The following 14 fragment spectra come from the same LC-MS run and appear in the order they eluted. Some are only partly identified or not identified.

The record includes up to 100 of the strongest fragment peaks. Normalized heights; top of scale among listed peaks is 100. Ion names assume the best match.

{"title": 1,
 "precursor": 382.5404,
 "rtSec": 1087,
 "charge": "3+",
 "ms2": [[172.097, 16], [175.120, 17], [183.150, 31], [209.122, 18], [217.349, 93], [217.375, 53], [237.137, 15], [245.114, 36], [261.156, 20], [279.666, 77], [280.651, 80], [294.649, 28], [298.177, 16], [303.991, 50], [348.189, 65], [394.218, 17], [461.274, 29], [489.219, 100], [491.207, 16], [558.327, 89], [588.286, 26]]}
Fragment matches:
mz,ion
261.16,y2
348.19,y3
461.27,y4
558.33,y5
279.67,y5^2
237.14,b2
489.22,b4
245.11,b4^2
588.29,b5
294.65,b5^2
298.18,PLS internal
Ranked matches:
- VHHDVPLSNK: 99%
PTMs: none
Chemical formula: C50H80N16O15
Theoretical neutral mass: 1144.5989 Da
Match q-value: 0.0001
Protein match: Calumenin-B (calub, F1R5E6)
Observed mass: 1144.599 Da
Stretches of unproven order: V1-H2, H3-D4, N9-K10

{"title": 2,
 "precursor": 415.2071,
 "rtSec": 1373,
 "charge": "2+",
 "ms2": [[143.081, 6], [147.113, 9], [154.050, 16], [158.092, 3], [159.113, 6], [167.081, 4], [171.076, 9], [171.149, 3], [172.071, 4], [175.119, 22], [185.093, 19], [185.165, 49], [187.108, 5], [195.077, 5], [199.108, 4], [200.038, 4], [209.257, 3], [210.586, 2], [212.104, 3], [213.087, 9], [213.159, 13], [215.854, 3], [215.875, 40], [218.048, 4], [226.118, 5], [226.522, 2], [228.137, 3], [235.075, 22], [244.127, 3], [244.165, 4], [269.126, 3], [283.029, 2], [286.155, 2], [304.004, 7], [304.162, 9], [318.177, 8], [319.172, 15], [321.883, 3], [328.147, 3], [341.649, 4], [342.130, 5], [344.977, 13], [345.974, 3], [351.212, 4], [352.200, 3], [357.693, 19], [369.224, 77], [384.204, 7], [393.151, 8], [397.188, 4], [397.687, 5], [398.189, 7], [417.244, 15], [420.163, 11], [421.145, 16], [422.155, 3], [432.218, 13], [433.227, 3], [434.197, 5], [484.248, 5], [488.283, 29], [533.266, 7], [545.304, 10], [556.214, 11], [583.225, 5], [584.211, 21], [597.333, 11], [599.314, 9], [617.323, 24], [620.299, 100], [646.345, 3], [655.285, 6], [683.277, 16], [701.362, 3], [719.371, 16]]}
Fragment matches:
mz,ion
175.12,y1
304.16,y2
417.24,y3
488.28,y4
617.32,y5
357.69,y6^2
213.09,b2
342.13,b3
655.29,b6
158.09,y1-17
286.16,y2-18
599.31,y5-18
195.08,b2-18
185.09,a2
Ranked matches:
- DPEALER: 99%
PTMs: none
Chemical formula: C34H56N10O14
Theoretical neutral mass: 828.3977 Da
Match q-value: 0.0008
Protein match: Small VCP/p97-interacting protein isoform X1 (svip, A0AC58IU25)
Observed mass: 828.400 Da
Stretches of unproven order: none

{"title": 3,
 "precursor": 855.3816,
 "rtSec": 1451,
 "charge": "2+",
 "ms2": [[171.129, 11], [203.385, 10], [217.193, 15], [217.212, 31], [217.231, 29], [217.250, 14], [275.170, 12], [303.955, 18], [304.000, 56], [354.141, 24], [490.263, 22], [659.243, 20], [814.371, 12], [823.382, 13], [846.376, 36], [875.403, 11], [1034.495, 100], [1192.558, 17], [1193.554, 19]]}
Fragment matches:
mz,ion
275.17,y2
490.26,y4
823.38,y7
1034.50,y9
1192.56,y11
354.14,b3-17
659.24,b6-17
846.38,prec-18^2
1193.55,y11 M+1
Ranked matches:
- QNQM(+15.99)GTPNGFESQQK: 90%
PTMs: oxidation on M4
Chemical formula: C69H108N22O27S
Theoretical neutral mass: 1708.7475 Da
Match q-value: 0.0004
Protein match: Pancreatic progenitor cell differentiation and proliferation factor A (ppdpfa, Q6PFP3)
Observed mass: 1708.749 Da
Stretches of unproven order: Q1-M4, G5-T6, P7-N8, G9-E11, S12-Q13, Q14-K15

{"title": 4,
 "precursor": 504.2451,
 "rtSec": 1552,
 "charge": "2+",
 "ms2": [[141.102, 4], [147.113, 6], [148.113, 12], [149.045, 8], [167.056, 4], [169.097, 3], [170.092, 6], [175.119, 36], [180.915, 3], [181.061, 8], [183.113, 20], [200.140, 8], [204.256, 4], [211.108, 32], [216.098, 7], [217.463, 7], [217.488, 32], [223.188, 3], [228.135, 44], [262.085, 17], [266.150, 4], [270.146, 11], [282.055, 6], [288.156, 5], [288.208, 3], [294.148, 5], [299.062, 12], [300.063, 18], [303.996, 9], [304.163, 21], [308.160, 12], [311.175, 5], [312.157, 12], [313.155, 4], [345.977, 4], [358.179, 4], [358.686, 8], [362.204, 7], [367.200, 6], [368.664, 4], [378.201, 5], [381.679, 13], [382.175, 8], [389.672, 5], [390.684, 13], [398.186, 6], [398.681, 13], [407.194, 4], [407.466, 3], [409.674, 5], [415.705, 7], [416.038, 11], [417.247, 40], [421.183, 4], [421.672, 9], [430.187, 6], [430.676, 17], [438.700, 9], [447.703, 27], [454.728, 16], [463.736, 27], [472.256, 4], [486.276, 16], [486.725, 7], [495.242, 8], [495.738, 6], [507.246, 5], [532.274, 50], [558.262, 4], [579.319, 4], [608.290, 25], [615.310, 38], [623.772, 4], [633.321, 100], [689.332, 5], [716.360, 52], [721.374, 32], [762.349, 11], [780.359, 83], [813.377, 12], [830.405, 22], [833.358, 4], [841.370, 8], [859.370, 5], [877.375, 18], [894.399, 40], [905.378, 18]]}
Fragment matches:
mz,ion
175.12,y1
304.16,y2
417.25,y3
532.27,y4
633.32,y5
780.36,y6
390.68,y6^2
894.40,y7
447.70,y7^2
228.14,b2
615.31,y5-18
308.16,y5-18^2
716.36,y6-64
762.35,y6-18
358.69,y6-64^2
381.68,y6-18^2
830.41,y7-64
877.38,y7-17
415.71,y7-64^2
438.70,y7-18^2
211.11,b2-17
200.14,a2
495.24,prec-18^2
495.74,prec-17^2
262.09,NM(+15.99) internal
Ranked matches:
- LNM(+15.99)TDIER: 99%
PTMs: oxidation on M3
Chemical formula: C40H70N12O16S
Theoretical neutral mass: 1006.4753 Da
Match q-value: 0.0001
Protein match: Calcium-binding mitochondrial carrier protein Aralar1 (slc25a12, Q6PFM3)
Observed mass: 1006.476 Da
Stretches of unproven order: none

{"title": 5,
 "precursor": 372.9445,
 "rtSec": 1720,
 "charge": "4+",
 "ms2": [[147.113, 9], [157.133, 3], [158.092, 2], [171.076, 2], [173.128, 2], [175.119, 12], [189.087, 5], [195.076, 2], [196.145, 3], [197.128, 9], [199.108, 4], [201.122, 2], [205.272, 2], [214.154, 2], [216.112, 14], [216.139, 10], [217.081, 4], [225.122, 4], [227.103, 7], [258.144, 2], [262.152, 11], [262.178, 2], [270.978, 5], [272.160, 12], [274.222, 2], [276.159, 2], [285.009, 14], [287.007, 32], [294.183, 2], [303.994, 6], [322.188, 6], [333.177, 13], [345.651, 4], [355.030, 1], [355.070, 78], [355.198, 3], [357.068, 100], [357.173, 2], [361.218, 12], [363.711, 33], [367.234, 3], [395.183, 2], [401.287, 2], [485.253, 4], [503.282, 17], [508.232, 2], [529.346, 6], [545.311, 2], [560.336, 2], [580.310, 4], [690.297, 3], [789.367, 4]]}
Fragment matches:
mz,ion
175.12,y1
262.15,y2
361.22,y3
690.30,b6
345.65,b6^2
789.37,b7
395.18,b7^2
508.23,b9^2
158.09,y1-17
Ranked matches:
- TGHEQHVPEIVSR: 90%
PTMs: none
Chemical formula: C63H101N21O21
Theoretical neutral mass: 1487.7481 Da
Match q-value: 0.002
Protein match: Leucine-rich PPR motif-containing protein, mitochondrial (lrpprc, A0A8N1TT16)
Observed mass: 1487.749 Da
Stretches of unproven order: T1-H6, P8-E9

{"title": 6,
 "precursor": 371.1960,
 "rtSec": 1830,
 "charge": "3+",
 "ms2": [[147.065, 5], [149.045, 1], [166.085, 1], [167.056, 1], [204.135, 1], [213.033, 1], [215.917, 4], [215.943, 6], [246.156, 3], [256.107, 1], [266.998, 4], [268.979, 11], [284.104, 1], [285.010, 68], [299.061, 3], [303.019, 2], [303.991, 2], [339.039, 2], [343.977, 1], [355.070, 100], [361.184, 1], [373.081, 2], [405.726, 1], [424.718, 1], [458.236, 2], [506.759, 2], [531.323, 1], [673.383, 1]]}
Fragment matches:
mz,ion
204.14,y2
673.38,y7
405.73,y8^2
506.76,y10^2
Ranked matches:
- VSDHGIGELGK: 90%
PTMs: none
Chemical formula: C47H78N14O17
Theoretical neutral mass: 1110.5669 Da
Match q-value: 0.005
Protein match: Rp1-like 1b (rp1l1b, E7F542)
Observed mass: 1110.566 Da
Stretches of unproven order: S2-D3, G5-L9, G10-K11

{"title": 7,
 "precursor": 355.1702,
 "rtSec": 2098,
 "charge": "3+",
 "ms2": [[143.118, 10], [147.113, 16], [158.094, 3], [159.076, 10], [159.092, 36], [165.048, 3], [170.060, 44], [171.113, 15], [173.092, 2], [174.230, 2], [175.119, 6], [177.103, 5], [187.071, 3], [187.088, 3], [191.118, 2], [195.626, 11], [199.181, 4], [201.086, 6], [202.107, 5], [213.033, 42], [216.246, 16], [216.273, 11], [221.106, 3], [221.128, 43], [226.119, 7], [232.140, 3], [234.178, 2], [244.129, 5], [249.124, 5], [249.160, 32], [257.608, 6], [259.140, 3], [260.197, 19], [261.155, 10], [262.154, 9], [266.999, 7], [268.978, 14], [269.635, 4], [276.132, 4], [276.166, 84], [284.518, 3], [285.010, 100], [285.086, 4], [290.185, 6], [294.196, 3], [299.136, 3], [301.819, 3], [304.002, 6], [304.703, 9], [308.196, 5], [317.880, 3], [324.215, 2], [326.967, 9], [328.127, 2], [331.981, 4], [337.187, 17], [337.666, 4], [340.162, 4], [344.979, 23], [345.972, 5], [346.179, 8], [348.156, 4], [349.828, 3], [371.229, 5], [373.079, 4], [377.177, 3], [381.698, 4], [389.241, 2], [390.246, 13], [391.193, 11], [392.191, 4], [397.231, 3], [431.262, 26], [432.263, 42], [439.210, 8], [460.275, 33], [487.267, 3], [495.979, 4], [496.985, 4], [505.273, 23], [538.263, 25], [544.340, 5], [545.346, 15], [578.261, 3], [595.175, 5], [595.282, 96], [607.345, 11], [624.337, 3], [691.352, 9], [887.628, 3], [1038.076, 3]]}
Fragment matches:
mz,ion
147.11,y1
390.25,y3
195.63,y3^2
505.27,y4
691.35,y5
346.18,y5^2
381.70,y6^2
439.21,y7^2
487.27,y4-18
337.67,y5-17^2
159.09,imm. W
Ranked matches:
- WDAWDSRK: 90%
PTMs: none
Chemical formula: C48H66N14O14
Theoretical neutral mass: 1062.4883 Da
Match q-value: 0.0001
Protein match: Acbd7 protein (acbd7, Q4V8S5)
Observed mass: 1062.489 Da
Stretches of unproven order: S6-R7

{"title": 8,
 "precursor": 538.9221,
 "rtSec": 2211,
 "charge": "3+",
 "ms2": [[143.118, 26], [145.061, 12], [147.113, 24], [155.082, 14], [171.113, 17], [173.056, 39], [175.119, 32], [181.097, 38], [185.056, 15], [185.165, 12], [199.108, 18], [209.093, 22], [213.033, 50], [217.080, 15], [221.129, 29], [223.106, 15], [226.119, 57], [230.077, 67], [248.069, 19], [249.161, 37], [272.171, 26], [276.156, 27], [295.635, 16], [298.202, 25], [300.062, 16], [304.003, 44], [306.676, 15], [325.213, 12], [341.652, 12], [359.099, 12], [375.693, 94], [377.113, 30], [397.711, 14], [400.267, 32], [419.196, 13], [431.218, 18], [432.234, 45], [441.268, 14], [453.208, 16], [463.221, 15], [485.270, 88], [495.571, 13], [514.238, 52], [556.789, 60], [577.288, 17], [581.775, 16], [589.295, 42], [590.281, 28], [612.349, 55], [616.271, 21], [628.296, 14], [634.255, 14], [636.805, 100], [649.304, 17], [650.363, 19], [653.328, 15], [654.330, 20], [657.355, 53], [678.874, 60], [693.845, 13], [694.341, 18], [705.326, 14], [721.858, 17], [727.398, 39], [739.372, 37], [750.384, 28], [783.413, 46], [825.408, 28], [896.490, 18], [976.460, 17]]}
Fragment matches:
mz,ion
175.12,y1
272.17,y2
400.27,y3
612.35,y5
306.68,y5^2
783.41,y7
896.49,y8
556.79,y10^2
636.81,y11^2
721.86,y13^2
173.06,b2
230.08,b3
628.30,y11-17^2
145.06,a2
359.10,C(+57.02)SE-18 internal
377.11,C(+57.02)SE internal
Ranked matches:
- DGGLC(+57.02)SEIGNPDKPR: 99%
PTMs: carbamidomethylation on C5
Chemical formula: C65H107N21O25S
Theoretical neutral mass: 1613.7468 Da
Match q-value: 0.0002
Protein match: Vesicular inhibitory amino acid transporter (slc32a1, A1L1T3)
Observed mass: 1613.744 Da
Stretches of unproven order: D1-G2, S6-E7, G9-N10, P11-D12

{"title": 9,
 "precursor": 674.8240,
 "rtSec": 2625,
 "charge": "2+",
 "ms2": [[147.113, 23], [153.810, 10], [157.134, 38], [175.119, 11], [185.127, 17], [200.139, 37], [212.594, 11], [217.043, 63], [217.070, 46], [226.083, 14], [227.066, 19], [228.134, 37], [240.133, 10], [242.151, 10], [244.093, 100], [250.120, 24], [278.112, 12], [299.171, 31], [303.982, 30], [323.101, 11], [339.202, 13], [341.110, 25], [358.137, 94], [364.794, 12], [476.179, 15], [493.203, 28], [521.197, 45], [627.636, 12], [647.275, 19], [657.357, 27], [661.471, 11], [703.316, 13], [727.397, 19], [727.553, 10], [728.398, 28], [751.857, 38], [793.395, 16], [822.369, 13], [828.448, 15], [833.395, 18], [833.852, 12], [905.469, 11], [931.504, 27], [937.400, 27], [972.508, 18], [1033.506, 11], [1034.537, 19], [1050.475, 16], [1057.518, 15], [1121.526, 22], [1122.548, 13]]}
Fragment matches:
mz,ion
147.11,y1
822.37,y7
937.40,y8
1050.48,y9
1121.53,y10
228.13,b2
299.17,b3
1057.52,y10-64
200.14,a2
Ranked matches:
- NLALDM(+15.99)GNEIDK: 90%
PTMs: oxidation on M6
Chemical formula: C55H93N15O22S
Theoretical neutral mass: 1347.6340 Da
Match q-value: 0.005
Protein match: Synaptosomal-associated protein (snap23.1, A0A8M2B5L7)
Observed mass: 1347.633 Da
Stretches of unproven order: N1-L2, M6-D11

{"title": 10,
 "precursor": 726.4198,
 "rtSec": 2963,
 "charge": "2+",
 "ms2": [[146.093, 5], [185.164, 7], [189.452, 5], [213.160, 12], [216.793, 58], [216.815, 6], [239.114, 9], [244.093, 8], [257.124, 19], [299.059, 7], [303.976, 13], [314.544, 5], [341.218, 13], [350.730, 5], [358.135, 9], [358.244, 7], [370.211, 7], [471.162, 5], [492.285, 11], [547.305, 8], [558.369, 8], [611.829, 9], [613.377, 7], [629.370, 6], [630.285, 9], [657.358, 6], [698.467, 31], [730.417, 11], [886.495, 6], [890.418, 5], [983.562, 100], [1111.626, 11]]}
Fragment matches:
mz,ion
629.37,y7
730.42,y8
886.50,y10
983.56,y11
492.29,y11^2
1111.63,y12
213.16,b2
341.22,b3
547.31,y12-18^2
611.83,y13-17^2
185.16,a2
257.12,QQ internal
370.21,LQQ internal
Ranked matches:
- VLQQPGVTAAGVGVR: 90%
PTMs: none
Chemical formula: C63H110N20O19
Theoretical neutral mass: 1450.8256 Da
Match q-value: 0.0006
Protein match: Pyrroline-5-carboxylate reductase (pycr1a, Q6P971)
Observed mass: 1450.825 Da
Stretches of unproven order: V1-L2, G6-V7, A9-R15

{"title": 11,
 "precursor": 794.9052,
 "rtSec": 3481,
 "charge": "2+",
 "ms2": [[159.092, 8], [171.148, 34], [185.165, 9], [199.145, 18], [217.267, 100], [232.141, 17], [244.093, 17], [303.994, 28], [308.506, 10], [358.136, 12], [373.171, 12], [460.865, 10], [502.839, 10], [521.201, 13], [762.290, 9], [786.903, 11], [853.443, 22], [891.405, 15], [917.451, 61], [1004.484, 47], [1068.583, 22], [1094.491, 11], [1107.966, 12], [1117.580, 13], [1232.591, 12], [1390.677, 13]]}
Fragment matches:
mz,ion
232.14,y2
917.45,y8
1004.48,y9
1117.58,y10
1232.59,y11
1390.68,y13
199.15,b2
171.15,a2
373.17,VGTD internal
Ranked matches:
- VVGTDISPAQLEM(+15.99)GR: 90%
PTMs: oxidation on M13
Chemical formula: C66H113N19O24S
Theoretical neutral mass: 1587.7927 Da
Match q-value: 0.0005
Protein match: Novel protein (CH211-31O18.3-001, Q1LYP9)
Observed mass: 1587.796 Da
Stretches of unproven order: G3-T4, P8-M13, G14-R15

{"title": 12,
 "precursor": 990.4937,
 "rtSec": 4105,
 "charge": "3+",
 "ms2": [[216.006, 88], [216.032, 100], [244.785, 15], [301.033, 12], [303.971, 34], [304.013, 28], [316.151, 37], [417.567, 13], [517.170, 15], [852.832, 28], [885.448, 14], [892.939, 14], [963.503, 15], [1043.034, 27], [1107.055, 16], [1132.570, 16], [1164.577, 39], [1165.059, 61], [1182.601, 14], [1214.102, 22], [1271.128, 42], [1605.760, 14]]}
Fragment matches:
mz,ion
1107.06,y20^2
1164.58,y21^2
1214.10,y22^2
1271.13,y23^2
885.45,y24^3
316.15,b3
1132.57,y21-64^2
Ranked matches:
- SDLLNVDEGLERPM(+15.99)SAASQTSIVVHER: 60%
Observed mass: 2968.459 Da

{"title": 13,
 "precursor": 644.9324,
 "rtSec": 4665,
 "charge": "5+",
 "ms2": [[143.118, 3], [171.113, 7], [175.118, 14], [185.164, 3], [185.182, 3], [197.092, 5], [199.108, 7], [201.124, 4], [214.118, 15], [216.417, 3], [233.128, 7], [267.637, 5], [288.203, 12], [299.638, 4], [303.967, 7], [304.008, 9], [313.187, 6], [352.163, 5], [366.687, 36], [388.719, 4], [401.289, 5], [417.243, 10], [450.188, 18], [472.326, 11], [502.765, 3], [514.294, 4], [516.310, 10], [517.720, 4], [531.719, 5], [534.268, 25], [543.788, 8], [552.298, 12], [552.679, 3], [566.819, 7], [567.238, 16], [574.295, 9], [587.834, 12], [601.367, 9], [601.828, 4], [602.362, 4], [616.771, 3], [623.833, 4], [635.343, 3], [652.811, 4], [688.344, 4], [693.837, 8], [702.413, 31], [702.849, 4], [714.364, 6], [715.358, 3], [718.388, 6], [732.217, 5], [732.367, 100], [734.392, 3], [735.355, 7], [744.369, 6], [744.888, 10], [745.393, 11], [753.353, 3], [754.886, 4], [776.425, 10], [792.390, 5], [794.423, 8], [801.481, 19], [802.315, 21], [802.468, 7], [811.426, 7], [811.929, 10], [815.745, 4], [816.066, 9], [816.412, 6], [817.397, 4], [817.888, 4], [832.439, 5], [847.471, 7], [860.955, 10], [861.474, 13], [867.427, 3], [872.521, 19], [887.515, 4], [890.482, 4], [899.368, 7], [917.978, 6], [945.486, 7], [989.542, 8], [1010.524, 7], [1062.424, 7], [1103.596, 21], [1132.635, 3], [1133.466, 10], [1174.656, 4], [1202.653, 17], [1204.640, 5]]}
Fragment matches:
mz,ion
175.12,y1
288.20,y2
417.24,y3
516.31,y4
776.43,y6
388.72,y6^2
847.47,y7
1010.52,y8
574.30,y9^2
623.83,y10^2
688.34,y11^2
744.89,y12^2
794.42,y13^2
352.16,b3
635.34,b6
702.85,b13^2
753.35,b14^2
817.40,b15^2
815.75,b22^3
197.09,b2-18
718.39,b7-18
890.48,b9-18
693.84,b13-18^2
744.37,b14-18^2
745.39,y12^2 M+1
Ranked matches:
- VDHVALTATHEETTQVLEVHYAPYVEIR: 99%
PTMs: none
Chemical formula: C144H222N38O46
Theoretical neutral mass: 3219.6200 Da
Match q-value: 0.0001
Protein match: Cell adhesion molecule 2a isoform X1 (cadm2a, A0A8M2B1M0)
Observed mass: 3219.626 Da
Stretches of unproven order: V1-H3, V4-L6, T7-T13, P23-Y24
Likely interfering peptide: VNVLGHLQQGGVPTPFDR/3 at m/z 645.35, with b2 214.12, b3 313.19, y4 534.27, y6 732.37, b9 989.54, b11 1103.60, b12 1202.65

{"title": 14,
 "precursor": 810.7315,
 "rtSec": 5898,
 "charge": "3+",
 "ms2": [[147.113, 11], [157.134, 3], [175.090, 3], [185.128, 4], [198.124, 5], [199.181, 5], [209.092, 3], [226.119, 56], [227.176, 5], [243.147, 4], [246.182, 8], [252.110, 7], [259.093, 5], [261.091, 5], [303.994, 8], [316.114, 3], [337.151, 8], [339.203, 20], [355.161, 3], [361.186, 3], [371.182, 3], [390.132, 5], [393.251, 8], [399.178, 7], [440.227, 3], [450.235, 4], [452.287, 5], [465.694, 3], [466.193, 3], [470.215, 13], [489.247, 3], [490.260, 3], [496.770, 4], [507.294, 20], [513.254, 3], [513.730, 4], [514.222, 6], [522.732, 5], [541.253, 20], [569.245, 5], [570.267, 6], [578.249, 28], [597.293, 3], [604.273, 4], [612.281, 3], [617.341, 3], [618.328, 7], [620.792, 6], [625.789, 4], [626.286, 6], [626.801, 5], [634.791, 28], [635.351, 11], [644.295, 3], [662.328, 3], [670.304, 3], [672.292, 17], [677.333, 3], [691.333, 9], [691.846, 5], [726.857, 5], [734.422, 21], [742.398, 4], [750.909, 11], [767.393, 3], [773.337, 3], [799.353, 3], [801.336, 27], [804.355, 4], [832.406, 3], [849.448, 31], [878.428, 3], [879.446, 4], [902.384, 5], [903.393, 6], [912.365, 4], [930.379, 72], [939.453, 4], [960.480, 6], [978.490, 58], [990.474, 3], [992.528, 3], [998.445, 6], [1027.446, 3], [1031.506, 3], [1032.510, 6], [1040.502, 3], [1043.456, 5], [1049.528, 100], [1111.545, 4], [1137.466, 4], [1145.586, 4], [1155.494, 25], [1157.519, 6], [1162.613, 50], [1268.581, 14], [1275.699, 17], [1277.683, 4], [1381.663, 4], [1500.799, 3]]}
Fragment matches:
mz,ion
147.11,y1
246.18,y2
393.25,y3
507.29,y4
635.35,y5
734.42,y6
849.45,y7
978.49,y8
1049.53,y9
1162.61,y10
1275.70,y11
1500.80,y13
750.91,y13^2
252.11,b3
399.18,b4
470.22,b5
541.25,b6
672.29,b7
801.34,b8
930.38,b9
465.69,b9^2
514.22,b10^2
1155.49,b11
578.25,b11^2
1268.58,b12
634.79,b12^2
1381.66,b13
691.33,b13^2
726.86,b14^2
618.33,y5-17
960.48,y8-18
1032.51,y9-17
1145.59,y10-17
742.40,y13-17^2
912.37,b9-18
569.25,b11-18^2
625.79,b12-18^2
371.18,a4
513.25,a6
644.30,a7
773.34,a8
902.38,a9
157.13,LA-28 internal
185.13,LA internal
198.12,PQ-28 internal
199.18,LL-28 internal
226.12,PQ internal
227.18,LL internal
259.09,EE internal
261.09,ME internal
316.11,AED internal
337.15,EPQ-18 internal
339.20,PQL internal
355.16,EPQ internal
361.19,NFV internal
390.13,MEE internal
452.29,PQLL internal
489.25,VQNF internal
466.19,b9^2 M+1
626.29,b12-18^2 M+1
Ranked matches:
- GGHFAAMEEPQLLAEDVQNFVK: 99%
PTMs: none
Chemical formula: C108H164N28O34S
Theoretical neutral mass: 2429.1685 Da
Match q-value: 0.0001
Protein match: Epoxide hydrolase (ephx1, Q7ZVB4)
Observed mass: 2429.173 Da
Stretches of unproven order: G1-H3

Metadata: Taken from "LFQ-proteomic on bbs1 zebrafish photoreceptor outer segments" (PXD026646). organism=Danio rerio. Study of the role of Bbs1/BBSome in zebrafish photoreceptor outer segment protein composition. Outer segments were mechanically isolated and sucrose-gradient enriched from adult (5 month) zygotic bbs1 mutants and wild-type sibling controls (4 pooled samples each) and analysed by label-free quantitative proteomics. Outer segments isolated from dissected retinae, sucrose gradient enrichment, iST kit digestion (trypsin), iRT spike-in; nanoLC C18 (M-Class) on Q Exactive HF-X, DDA top20 HCD, label-free quantification. Recorded for this sample: material: photoreceptor outer segments (retina); genotype: bbs1 knockout; time: adult, 5 months; extract: sucrose gradient enriched outer segments. The peptides come from proteins digested with trypsin. Fragmentation = HCD.